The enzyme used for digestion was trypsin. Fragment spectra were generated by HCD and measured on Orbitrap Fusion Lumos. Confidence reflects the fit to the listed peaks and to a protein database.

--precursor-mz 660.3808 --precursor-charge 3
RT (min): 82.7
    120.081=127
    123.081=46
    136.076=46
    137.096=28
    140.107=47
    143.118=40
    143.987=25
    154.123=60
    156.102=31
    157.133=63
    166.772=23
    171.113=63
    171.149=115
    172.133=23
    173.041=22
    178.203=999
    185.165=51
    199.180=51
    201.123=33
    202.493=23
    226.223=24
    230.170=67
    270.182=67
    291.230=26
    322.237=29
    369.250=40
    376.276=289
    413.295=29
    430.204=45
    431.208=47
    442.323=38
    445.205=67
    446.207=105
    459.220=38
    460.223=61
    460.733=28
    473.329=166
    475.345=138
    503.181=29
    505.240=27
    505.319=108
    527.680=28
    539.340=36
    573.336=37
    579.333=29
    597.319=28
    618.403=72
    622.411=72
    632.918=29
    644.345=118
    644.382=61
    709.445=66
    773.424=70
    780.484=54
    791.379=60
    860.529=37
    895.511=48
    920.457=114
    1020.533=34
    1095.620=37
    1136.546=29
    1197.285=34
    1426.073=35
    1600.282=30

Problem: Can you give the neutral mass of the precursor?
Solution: 1978.121 Da. Working: subtract the proton mass 1.00728 from the m/z, then multiply by 3.

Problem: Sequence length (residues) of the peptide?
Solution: 17 residues.

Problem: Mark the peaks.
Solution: 376.276 y1; 475.345 y2; 622.411 y3; 709.445 y4; 780.484 y5; 895.511 y6; 1095.620 y8; 171.113 b2; 270.182 b3; 369.250 b4; 143.118 a2; 120.081 imm(F); 230.170 intact tag

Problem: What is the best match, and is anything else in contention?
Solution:
1. VAVVITSDVTVDASFVK[TMT6plex] (0.99)

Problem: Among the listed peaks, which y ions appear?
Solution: y1, y2, y3, y4, y5, y6 and y8.

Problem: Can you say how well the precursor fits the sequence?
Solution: Compared with the calculated m/z (660.3803), the error amounts to +0.8 ppm.

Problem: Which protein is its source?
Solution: Microsomal triglyceride transfer protein large subunit (Mttp, O08601), residues 781 to 797.